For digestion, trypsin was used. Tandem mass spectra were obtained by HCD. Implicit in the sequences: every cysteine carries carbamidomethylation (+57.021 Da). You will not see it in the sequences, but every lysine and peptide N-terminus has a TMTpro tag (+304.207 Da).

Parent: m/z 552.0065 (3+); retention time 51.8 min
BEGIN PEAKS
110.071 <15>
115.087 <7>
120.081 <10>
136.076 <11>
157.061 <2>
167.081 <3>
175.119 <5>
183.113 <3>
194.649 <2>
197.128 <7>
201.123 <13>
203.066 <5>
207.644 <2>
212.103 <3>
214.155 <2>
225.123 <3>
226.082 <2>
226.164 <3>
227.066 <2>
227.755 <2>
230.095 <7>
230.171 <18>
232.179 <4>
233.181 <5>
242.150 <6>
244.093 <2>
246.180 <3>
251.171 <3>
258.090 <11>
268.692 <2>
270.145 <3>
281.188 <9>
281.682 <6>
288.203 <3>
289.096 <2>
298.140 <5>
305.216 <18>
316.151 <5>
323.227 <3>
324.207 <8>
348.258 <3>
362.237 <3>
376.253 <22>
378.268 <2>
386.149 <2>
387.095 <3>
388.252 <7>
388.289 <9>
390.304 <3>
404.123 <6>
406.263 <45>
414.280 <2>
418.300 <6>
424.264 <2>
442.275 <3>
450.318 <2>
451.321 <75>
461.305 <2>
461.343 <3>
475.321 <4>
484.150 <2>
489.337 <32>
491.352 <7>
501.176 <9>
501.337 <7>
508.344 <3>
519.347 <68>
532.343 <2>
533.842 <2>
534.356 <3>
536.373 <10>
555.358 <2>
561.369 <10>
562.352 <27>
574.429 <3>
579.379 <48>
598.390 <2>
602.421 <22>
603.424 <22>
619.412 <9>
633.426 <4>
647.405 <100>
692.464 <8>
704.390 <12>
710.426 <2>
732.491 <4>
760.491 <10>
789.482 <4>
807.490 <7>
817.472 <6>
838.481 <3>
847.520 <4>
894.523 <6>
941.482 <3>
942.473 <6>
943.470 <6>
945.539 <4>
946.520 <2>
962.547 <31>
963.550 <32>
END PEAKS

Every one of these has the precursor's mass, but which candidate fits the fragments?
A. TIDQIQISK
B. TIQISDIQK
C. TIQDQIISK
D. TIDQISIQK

Option B, TIQISDIQK. Totals of matched b and y ions: 4 for A, 12 for B, 5 for C and 7 for D.

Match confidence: very high, 99%
Ions assigned: int(IS-H2O) = 183.113, int(IS) = 201.123, int(SD) = 203.066, int(IQ-CO) = 214.155, y(1) 2+ = 226.164, int(IQ) = 242.150, y(2)-NH3 2+ = 281.682, int(ISD-H2O) = 298.140, intact tag = 305.216, int(ISD) = 316.151, a(1) = 378.268, b(1) = 406.263, y(1) = 451.321, a(2) = 491.352, b(2)-H2O = 501.337, b(2) = 519.347, y(2)-H2O = 561.369, y(2)-NH3 = 562.352, y(2) = 579.379, a(3) = 619.412, b(3) = 647.405, y(3) = 692.464, a(4) = 732.491, b(4) = 760.491, y(4)-H2O = 789.482, y(4) = 807.490, b(5) = 847.520, y(5) = 894.523, b(6) = 962.547, b(6) iso1 = 963.550